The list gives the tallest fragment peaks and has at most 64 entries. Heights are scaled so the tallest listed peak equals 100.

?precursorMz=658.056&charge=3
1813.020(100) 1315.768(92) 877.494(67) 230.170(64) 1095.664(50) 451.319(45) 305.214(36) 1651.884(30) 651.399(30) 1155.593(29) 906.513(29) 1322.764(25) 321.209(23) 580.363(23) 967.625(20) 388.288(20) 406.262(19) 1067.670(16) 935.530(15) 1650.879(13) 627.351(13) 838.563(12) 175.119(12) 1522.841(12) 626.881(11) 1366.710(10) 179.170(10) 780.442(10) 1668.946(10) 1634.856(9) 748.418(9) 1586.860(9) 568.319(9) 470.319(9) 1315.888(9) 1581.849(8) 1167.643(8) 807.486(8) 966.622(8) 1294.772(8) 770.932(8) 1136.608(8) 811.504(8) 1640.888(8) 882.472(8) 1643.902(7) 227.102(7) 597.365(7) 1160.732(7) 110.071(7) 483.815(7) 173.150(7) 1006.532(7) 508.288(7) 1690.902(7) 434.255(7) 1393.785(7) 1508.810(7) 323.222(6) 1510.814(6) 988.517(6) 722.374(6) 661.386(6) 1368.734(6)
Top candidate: [TMTpro]-TK[TMTpro]QEPEAEK[TMTpro] - 99%
PTMs: a TMTpro tag on the N-terminus, a TMTpro tag on K2 and a TMTpro tag on K9 | Formula: C68[13C]21H149N15[15N]6O27 | Matched intensity: 31% | Cleavages seen: 8 of 8 | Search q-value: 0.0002 | Protein's organism: Mus musculus
Marked peaks: 451.319 = y1, 580.363 = y2, 651.399 = y3, 780.442 = y4, 877.494 = y5, 1006.532 = y6, 406.262 = b1, 838.563 = b2, 966.622 = b3, 483.815 = b3^2, 1095.664 = b4, 661.386 = b6^2, 988.517 = y6-H2O, 1067.670 = a4, 305.214 = cleaved tag

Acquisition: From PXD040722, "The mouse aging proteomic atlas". The material is from Mus musculus. Protease: trypsin. Spectrometer: Orbitrap Fusion Lumos.